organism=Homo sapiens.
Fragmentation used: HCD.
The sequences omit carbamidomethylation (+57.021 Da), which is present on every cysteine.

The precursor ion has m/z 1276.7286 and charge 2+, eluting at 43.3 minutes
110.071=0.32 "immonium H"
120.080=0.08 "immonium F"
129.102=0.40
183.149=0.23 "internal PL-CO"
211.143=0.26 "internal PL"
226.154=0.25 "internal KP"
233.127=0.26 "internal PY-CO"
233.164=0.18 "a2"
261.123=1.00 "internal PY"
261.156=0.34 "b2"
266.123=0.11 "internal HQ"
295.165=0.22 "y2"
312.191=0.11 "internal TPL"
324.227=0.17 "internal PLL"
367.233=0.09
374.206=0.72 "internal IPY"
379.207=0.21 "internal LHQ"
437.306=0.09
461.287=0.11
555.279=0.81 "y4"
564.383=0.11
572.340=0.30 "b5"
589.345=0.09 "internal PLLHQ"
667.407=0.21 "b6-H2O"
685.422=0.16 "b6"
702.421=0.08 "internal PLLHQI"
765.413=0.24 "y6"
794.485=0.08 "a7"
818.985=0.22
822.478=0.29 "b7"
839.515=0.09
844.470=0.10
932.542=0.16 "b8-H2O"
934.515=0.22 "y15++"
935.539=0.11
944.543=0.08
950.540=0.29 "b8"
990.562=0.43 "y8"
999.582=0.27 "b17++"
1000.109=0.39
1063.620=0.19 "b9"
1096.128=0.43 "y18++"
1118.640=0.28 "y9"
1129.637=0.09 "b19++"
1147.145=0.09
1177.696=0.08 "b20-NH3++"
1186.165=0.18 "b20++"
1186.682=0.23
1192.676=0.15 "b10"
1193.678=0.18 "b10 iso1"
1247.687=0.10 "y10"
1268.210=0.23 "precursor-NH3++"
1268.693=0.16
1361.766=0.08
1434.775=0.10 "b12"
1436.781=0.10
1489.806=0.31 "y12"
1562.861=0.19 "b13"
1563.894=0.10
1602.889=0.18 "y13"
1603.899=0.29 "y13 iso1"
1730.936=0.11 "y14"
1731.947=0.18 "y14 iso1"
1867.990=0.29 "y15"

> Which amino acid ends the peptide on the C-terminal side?
Residue: tyrosine (Y).

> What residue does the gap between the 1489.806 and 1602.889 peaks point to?
A gap of 113.083 fits leucine or isoleucine (L/I), residue mass 113.084.

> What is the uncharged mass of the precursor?
Taking the proton mass 1.00728 off the m/z and then multiplying by 2 gives 2551.443 Da.

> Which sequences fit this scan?
IFTPLLHQIELEKPKPIPYIY
Match probability: 0.99

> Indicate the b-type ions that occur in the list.
b2, b5, b6, b7, b8, b9, b10, b12, b13, b17, b19 and b20.

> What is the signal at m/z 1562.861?
m/z 1562.861 is identified as b13, representing the first 13 residues (IFTPLLHQIELEK), charge 1+.

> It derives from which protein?
Glucose-6-phosphate 1-dehydrogenase (G6PD, P11413), residues 464 to 484.

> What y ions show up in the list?
y2, y4, y6, y8, y9, y10, y12, y13, y14, y15 and y18.